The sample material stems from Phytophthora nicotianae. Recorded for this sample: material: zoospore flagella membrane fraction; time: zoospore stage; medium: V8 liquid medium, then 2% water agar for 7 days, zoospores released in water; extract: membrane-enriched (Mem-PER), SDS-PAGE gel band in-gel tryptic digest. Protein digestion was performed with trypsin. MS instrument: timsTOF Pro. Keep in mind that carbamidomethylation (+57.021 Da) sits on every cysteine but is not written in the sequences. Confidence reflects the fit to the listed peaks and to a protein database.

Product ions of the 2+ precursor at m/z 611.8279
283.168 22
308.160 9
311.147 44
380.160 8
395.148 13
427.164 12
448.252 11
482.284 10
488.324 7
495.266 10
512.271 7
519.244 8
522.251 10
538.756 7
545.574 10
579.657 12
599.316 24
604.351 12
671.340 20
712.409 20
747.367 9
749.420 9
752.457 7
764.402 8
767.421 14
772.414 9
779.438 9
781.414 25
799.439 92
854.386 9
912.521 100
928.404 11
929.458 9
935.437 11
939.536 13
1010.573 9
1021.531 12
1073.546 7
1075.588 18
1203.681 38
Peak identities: 311.147 b2+; 448.252 y8-NH3++; 599.316 y5+; 712.409 y6+; 799.439 y7+; 912.521 y8+; 1075.588 y9+
Top candidate: FYISIESVHK [very high, 99%]
Modified residues: none
Elemental formula: C58H87N13O16
Error: +1.5 ppm
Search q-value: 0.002